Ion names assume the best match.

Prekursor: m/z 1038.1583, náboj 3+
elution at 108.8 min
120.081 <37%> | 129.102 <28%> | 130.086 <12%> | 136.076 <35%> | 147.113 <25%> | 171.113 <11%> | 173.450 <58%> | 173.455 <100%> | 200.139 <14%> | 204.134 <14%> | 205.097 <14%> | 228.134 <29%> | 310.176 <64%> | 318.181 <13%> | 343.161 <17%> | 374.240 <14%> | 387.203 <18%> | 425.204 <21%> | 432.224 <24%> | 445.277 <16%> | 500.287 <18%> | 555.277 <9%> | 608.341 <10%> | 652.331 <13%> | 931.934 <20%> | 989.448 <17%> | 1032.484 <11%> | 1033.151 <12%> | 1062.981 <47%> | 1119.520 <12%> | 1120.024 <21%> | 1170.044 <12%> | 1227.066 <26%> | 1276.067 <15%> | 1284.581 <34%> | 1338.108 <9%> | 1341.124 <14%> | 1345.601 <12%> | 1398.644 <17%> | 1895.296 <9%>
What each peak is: 120.08 [immonium F], 129.10 [y1-H2O], 130.09 [y1-NH3], 136.08 [immonium Y], 147.11 [y1], 171.11 [int(GI)], 200.14 [int(IN-CO)], 205.10 [b2], 228.13 [int(IN)], 310.18 [y2], 318.18 [b3], 343.16 [int(NLD)], 425.20 [y3], 432.22 [b4], 652.33 [y5], 931.93 [y15++], 989.45 [y16++], 1032.48 [prec-NH3+++], 1062.98 [y17++], 1119.52 [y18++], 1120.02 [y18++ 13C], 1170.04 [y19++], 1227.07 [y20++], 1276.07 [y21-NH3++], 1284.58 [y21++], 1341.12 [y22++], 1345.60 [y11]
First choice: FGINLDNTIFDQFELGYDRSDNIDYK (prob. 99%)
Formula: C140H202N34O47; Precursor mass error: +2.2 ppm; Bond coverage: 15 of 25; Protein match: Outer membrane peptidoglycan-binding protein (SMUL_2633, A0AA86ANZ5); Location: 51-76; Taxon: Sulfurospirillum multivorans; Neutral mass: 3111.453 Da

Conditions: Species in the dataset: Sulfurospirillum multivorans and Sulfurospirillum cavolei NBRC 109482. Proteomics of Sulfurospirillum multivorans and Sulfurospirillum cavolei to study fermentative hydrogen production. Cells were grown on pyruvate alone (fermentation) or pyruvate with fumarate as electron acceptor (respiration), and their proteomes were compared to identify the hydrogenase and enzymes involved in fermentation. Sample details: material: cells; extract: crude extract, short SDS gel cleanup. Cleaved with trypsin. Instrument and fragmentation method: Orbitrap Fusion, HCD.